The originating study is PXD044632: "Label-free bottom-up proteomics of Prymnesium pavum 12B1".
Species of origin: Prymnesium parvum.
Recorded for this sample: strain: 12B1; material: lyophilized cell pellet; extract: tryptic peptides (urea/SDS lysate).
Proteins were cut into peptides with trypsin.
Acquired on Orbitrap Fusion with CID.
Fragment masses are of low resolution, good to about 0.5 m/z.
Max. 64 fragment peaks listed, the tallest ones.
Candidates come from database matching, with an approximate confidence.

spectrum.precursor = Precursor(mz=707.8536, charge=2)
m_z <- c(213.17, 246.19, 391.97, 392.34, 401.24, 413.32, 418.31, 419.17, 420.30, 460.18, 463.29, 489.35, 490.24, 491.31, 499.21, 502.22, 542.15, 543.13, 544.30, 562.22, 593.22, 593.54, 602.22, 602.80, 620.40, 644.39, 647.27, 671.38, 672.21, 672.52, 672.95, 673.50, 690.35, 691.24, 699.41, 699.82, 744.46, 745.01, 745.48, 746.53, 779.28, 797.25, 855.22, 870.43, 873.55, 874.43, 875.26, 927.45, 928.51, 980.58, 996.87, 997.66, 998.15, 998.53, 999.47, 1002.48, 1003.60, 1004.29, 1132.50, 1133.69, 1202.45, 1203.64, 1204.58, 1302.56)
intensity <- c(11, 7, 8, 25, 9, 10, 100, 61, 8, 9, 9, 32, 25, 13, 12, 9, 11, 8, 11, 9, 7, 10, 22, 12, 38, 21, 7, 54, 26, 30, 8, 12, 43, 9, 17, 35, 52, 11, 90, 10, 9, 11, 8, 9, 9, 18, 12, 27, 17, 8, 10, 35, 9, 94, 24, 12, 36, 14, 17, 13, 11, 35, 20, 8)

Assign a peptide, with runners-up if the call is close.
{"LVAEEEPSAAPSSK": "confident, 99%"}

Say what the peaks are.
213.17 → b2
401.24 → y4-NH3
413.32 → b4
418.31 → y4
489.35 → y5
647.27 → y7
671.38 → b6
672.21 → b6 iso1
699.82 → parent-NH3²⁺
744.46 → y8
873.55 → y9
997.66 → b10
1002.48 → y10

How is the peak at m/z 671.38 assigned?
The annotation at m/z 671.38 is b6, which stands for the first 6 residues (LVAEEE), charge 1+.

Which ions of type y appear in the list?
y4, y5, y7, y8, y9 and y10.

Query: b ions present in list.
b2, b4, b6 and b10.

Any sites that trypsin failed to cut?
Zero.